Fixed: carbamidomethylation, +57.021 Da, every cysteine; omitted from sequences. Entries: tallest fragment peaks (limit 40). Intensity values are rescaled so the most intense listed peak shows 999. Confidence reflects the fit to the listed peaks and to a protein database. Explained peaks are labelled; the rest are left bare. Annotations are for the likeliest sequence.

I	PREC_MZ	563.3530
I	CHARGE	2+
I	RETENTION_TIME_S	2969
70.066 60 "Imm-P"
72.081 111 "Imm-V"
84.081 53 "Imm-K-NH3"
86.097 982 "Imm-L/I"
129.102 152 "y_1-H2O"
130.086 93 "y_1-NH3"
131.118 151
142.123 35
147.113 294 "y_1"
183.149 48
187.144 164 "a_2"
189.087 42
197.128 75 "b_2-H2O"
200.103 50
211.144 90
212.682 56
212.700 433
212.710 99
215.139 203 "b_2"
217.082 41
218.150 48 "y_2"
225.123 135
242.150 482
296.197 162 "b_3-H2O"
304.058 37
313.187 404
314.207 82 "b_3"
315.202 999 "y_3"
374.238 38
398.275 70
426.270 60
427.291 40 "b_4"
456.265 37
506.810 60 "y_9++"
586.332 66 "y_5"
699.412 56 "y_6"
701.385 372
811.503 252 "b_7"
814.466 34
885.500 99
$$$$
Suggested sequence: ITVLIRDPAK
Estimated probability: 99%
Monoisotopic mass: 1124.6917 Da
Precursor mass error: -0.3 ppm
Cleavages seen: 8 of 9
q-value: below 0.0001
Protein's organism: Cryptococcus neoformans
Stretches of unproven order: R6-D7

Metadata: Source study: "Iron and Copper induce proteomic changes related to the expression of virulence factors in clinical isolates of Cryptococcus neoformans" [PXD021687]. Sampled organism(s): Cryptococcus neoformans VNI. The sample: strain: clinical isolate 2807 (VNI); material: cytoplasmic protein extract of yeast cells; medium: minimal medium. Digestion was done with trypsin. Spectrometer: Q Exactive HF.